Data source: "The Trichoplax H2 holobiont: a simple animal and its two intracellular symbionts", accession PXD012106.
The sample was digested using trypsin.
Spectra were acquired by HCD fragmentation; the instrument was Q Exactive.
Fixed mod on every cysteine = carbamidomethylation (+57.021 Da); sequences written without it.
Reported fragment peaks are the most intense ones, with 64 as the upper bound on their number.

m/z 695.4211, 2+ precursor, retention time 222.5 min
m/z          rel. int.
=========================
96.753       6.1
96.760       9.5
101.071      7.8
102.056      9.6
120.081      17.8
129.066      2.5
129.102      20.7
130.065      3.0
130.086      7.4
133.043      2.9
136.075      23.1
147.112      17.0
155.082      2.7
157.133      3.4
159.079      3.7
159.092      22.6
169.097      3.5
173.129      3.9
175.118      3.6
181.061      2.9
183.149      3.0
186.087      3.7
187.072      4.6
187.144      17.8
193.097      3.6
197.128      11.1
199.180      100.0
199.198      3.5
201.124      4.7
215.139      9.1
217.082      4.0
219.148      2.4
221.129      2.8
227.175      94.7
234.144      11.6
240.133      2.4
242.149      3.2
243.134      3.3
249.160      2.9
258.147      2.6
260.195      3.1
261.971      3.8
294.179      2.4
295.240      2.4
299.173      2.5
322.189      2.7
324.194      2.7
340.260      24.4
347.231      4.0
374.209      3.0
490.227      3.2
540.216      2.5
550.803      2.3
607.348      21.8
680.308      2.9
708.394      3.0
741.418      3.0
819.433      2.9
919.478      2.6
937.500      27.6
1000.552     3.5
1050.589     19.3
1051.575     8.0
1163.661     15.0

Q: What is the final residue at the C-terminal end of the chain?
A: Lysine [K].

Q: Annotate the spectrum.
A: 101.071 -> Q immonium, 129.102 -> y1-H2O, 130.086 -> y1-NH3, 136.075 -> Y immonium, 147.112 -> y1, 173.129 -> int IS-CO, 187.144 -> int IT-CO, 197.128 -> int IT-H2O, 199.180 -> a2, 201.124 -> int IS, 215.139 -> int IT, 227.175 -> b2, 234.144 -> y2, 340.260 -> b3, 347.231 -> y3, 374.209 -> int PYI, 490.227 -> int QTPY, 607.348 -> y5, 708.394 -> y6, 819.433 -> y7-NH3, 919.478 -> y8-H2O, 937.500 -> y8, 1050.589 -> y9, 1163.661 -> y10

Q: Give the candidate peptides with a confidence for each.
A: IIIITQTPYISK
Reliability: high
Other possibilities: nothing close

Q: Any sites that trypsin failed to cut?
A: Count: 0.

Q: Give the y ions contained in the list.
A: y1, y2, y3, y5, y6, y8, y9 and y10.

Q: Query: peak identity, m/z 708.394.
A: The ion y6 accounts for m/z 708.394: the last 6 residues (TPYISK), charge 1+.

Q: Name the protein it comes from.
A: HTH La-type RNA-binding domain-containing protein (TRIADDRAFT_56647, B3RYR2, Trichoplax adhaerens), residues 587 to 598.